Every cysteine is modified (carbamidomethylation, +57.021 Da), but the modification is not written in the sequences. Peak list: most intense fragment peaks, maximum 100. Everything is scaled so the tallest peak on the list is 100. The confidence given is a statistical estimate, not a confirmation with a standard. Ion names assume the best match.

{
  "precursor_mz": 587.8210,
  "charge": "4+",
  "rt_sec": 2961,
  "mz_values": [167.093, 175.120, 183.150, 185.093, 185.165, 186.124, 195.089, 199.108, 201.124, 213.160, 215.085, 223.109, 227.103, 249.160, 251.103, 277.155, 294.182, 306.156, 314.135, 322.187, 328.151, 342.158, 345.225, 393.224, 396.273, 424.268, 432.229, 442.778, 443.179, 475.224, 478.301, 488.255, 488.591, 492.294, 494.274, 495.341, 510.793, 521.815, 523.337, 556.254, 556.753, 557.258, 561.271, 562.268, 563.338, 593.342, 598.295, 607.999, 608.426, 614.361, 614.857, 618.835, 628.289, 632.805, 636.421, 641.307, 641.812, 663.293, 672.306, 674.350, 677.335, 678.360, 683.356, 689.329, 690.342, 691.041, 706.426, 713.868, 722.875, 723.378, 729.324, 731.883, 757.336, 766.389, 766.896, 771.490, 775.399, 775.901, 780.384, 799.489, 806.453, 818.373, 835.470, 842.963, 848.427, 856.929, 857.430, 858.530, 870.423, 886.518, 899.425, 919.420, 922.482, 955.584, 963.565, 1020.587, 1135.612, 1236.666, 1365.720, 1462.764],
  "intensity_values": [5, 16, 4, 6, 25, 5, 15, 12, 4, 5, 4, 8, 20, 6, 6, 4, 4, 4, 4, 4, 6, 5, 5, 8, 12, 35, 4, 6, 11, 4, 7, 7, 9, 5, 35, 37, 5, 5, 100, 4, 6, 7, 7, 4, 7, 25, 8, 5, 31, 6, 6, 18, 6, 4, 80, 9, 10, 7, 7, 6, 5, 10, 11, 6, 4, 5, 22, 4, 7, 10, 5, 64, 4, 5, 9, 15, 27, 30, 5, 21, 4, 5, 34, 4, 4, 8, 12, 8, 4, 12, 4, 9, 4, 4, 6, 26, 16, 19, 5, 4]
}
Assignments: y1 (175.120), y2 (322.187), y3 (393.224), y4 (494.274), y5 (593.342), y6 (706.426), y7 (835.470), y8 (963.565), y9 (1020.587), y9++ (510.793), y10 (1135.612), y11 (1236.666), y11++ (618.835), y12++ (683.356), y13 (1462.764), y13++ (731.883), y13+++ (488.255), y14++ (775.399), y15++ (856.929), b4 (424.268), b5 (523.337), b6 (636.421), b7 (799.489), b8 (886.518), y12-H2O++ (674.350), y13-H2O++ (722.875), y14-H2O++ (766.389), a4 (396.273), a5 (495.341), a6 (608.426), a7 (771.490), int SP (185.093), int LV-CO (185.165), int GK (186.124), int PE-CO (199.108), int VT (201.124), int LV (213.160), int YS-CO (223.109), int PE (227.103), int IY-CO (249.160), int YS (251.103), int IY (277.155), int SPE (314.135), int PET (328.151), int PETD (443.179), y13+++ isotope (488.591), y13-H2O++ isotope (723.378), y14++ isotope (775.901), y15++ isotope (857.430)
Interpretation: RGPLVIYSPETDGKELVTAFR
Match confidence: 0.99
PTMs: none
Theoretical neutral mass: 2347.2536 Da
Error: +0.6 ppm
Share of listed intensity explained: 76%
Backbone bonds with an ion: 17 of 20
Neutral mass: 2347.255 Da

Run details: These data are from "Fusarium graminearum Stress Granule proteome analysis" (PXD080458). The sample was sourced from Fusarium graminearum. Sample details: extract: stress granule-enriched fraction. The enzyme used for digestion was trypsin. Instrument: Q Exactive.